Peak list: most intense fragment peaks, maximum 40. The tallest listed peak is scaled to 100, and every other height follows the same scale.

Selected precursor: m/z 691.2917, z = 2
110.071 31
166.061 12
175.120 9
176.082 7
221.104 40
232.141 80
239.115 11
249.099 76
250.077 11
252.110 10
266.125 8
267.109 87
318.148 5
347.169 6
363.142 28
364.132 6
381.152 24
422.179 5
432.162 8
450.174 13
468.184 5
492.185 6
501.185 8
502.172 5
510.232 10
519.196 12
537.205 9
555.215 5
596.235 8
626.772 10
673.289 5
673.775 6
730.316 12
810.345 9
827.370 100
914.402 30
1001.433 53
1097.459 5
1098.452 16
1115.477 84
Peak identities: 175.120 (y1 +R); 232.141 (y2 +G); 347.169 (y3 +D); 510.232 (y4 +Y); 673.289 (y5 +Y); 730.316 (y6 +G); 827.370 (y7 +P); 914.402 (y8 +S); 1001.433 (y9 +S); 1115.477 (y10 +N); 626.772 (y11++ +H); 267.109 (b2 +EH); 381.152 (b3 +N); 468.184 (b4 +S); 555.215 (b5 +S); 810.345 (y7-NH3); 1097.459 (y10-H2O); 1098.452 (y10-NH3); 249.099 (b2-H2O); 363.142 (b3-H2O); 450.174 (b4-H2O); 537.205 (b5-H2O); 239.115 (a2); 252.110 (internal HN); 596.235 (internal PGYYD); 110.071 (imm H)
Suggested sequence: EHNSSPGYYDGR
Confidence in the match: very strong
Modified residues: none
Calculated monoisotopic mass: 1380.5695 Da
Mass error: -0.4 ppm
Explained intensity: 84%
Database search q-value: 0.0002
Precursor neutral mass: 1380.569 Da
Residues whose order the peaks leave open: none

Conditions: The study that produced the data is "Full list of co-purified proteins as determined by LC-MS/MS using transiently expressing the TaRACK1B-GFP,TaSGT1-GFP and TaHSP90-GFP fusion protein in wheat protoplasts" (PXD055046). The material is from Triticum aestivum. Protein digestion was performed with trypsin. The fragments were produced by HCD.